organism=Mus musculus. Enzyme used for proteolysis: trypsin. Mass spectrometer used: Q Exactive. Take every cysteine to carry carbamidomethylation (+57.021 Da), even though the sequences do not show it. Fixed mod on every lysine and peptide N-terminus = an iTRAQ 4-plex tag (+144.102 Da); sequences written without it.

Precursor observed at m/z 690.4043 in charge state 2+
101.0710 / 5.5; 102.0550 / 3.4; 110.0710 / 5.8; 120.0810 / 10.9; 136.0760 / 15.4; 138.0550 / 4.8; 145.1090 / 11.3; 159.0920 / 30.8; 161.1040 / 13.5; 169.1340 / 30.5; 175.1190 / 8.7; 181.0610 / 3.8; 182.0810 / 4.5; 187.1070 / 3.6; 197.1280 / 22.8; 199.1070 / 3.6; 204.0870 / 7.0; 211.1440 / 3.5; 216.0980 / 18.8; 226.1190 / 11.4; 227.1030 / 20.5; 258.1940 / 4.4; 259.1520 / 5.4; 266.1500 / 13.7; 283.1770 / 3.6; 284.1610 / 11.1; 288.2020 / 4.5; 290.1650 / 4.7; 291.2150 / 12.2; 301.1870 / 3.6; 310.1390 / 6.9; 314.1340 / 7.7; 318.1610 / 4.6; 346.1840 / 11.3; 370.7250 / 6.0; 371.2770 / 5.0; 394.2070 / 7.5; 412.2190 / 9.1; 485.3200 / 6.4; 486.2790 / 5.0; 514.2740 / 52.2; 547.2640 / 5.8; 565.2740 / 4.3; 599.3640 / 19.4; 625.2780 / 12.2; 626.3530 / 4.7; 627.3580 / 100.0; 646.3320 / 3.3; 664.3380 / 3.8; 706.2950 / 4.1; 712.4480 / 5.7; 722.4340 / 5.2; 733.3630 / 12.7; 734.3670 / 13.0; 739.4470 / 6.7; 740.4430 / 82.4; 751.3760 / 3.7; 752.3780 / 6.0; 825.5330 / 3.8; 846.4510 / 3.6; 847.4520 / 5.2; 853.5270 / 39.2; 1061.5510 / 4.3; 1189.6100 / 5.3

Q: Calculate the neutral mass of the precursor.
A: 1378.794 Da, i.e. (m/z − 1.00728) × 2.

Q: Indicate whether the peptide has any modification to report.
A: Modifications to report: none.

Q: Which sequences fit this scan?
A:
* NSPAIILPVSQP [99%]

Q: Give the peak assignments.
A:
101.0710 Imm-Q
145.1090 tag ion
169.1340 int. PV-CO
187.1070 int. VS
197.1280 int. PV
211.1440 int. LP
216.0980 int. SQ
226.1190 y2-H2O
227.1030 y2-NH3
259.1520 b1
266.1500 int. PVS-H2O
284.1610 int. PVS
314.1340 y3-NH3
346.1840 b2
412.2190 y4-H2O
486.2790 a4
514.2740 b4
599.3640 a5
627.3580 b5
712.4480 a6
722.4340 b6-H2O
740.4430 b6
825.5330 a7
853.5270 b7

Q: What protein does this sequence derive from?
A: Sperm microtubule inner protein 6 (SPMIP6, Q2MH31), residues 249 to 260.

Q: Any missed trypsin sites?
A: There are none.

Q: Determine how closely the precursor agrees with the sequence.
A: Using the theoretical m/z of 690.4044, one obtains an error of -0.1 ppm.

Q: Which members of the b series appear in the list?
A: b1, b2, b4, b5, b6 and b7.